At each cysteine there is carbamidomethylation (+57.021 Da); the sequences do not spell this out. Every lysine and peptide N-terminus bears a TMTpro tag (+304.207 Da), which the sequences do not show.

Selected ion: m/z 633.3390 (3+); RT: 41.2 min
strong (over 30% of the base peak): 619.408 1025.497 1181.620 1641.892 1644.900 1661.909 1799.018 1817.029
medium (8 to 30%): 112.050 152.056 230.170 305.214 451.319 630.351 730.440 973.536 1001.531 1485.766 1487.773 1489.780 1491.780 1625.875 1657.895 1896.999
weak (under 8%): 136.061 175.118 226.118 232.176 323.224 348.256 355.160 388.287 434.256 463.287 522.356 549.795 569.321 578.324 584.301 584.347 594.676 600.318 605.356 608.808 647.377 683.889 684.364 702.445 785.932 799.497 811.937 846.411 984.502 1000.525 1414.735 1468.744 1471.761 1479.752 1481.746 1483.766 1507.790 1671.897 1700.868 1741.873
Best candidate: EGRPQEPT(+79.97)PAK, probability 99%
Monoisotopic mass: 1896.9956 Da
Backbone bonds with an ion: 7 of 10
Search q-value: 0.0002
Order taken from the database: G2-R3, P4-E6
Marked peaks: cleaved tag at 305.214, internal PQE at 355.160, b1 at 434.256, y1 at 451.319, a2 at 463.287, y2 at 522.356, b7++ at 549.795, y3 at 619.408, b3-NH3 at 630.351, b3 at 647.377, y10-H3PO4++ at 683.889, y4-H3PO4 at 702.445, y5-H3PO4 at 799.497, a6 at 973.536, b6-NH3 at 984.502, b6 at 1001.531, b8-H3PO4 at 1181.620

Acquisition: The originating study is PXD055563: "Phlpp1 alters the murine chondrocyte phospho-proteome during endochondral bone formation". Organism of origin: Mus musculus. Experimental condition: material: chondrocytes; extract: phosphopeptide enriched (Fe-NTA); fraction: 01. enzyme=trypsin. MS instrument: Orbitrap Fusion Lumos.